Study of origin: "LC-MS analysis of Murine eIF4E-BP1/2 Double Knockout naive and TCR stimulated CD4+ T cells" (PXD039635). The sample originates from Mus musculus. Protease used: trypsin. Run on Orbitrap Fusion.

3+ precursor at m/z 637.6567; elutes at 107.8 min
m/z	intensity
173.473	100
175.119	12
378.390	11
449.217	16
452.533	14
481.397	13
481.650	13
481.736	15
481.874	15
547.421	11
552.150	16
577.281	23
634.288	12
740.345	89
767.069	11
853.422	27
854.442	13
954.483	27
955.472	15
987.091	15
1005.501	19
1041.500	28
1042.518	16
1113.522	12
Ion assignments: 175.119 y1 | 449.217 y3 | 577.281 y4 | 740.345 y5 | 853.422 y6 | 954.483 y7 | 1041.500 y8
Potential peptides:
#1 GASELVAELSTLYQC[Carboxymethyl]IR [0.90]
Chemical formula: C82H135N21O29S | Calculated mass: 1909.9455 Da | Share of listed intensity explained: 41% | Source protein: Negative elongation factor D (Nelfcd, Q922L6) | Location: 404-420 | Protein's organism: Mus musculus | Precursor neutral mass: 1909.948 Da